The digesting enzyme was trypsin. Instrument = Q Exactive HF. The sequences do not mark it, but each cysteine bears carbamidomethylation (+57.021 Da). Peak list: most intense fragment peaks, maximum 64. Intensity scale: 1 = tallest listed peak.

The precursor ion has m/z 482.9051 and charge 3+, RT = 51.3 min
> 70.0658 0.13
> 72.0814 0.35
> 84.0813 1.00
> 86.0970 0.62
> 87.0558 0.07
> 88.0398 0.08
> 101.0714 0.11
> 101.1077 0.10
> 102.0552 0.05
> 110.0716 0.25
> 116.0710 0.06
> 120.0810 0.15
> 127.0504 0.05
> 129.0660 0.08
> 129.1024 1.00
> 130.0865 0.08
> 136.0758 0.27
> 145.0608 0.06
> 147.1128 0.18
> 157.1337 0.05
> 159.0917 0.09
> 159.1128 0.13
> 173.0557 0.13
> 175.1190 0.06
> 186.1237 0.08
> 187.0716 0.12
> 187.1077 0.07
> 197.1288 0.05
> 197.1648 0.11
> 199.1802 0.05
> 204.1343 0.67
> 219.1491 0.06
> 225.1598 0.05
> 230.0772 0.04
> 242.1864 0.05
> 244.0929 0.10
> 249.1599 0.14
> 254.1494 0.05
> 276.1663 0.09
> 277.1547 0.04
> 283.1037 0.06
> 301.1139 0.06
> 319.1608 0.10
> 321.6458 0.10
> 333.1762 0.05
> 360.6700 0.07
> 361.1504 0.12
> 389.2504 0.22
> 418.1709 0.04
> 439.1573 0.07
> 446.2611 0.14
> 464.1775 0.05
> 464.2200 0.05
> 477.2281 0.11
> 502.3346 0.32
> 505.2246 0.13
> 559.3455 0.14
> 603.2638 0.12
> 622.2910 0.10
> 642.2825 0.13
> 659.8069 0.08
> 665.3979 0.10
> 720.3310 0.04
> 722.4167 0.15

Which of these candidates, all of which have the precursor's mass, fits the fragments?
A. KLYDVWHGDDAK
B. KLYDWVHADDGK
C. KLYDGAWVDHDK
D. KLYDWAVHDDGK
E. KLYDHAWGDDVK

Result: B, KLYDWVHADDGK. b and y ion matches: 9 for A, 11 for B, 5 for C, 8 for D and 5 for E.

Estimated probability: 0.99
Identified fragments: Imm-K-NH3 at 84.0813; y1-H2O at 129.1024; y2 at 204.1343; Imm-L/I at 86.0970; Imm-V at 72.0814; Imm-Y at 136.0758; Imm-H at 110.0716; y1 at 147.1128; y6 at 642.2825; y5 at 505.2246; y10++ at 603.2638; parent-NH3+++ at 477.2281; y6++ at 321.6458; a1 at 101.1077; b10++ at 622.2910; y3 at 319.1608; Imm-W at 159.0917; y2-H2O at 186.1237; y1-NH3 at 130.0865; y11++ at 659.8069; Imm-D at 88.0398; y2-NH3 at 187.1077; HADD internal at 439.1573; b2-NH3 at 225.1598; b2 at 242.1864; y8++ at 464.2200
Likely interfering peptide: ADGYILEGK/2 at m/z 483.25, with b2 at 187.0716; b3 at 244.0929; y3 at 333.1762; y4 at 446.2611; y5 at 559.3455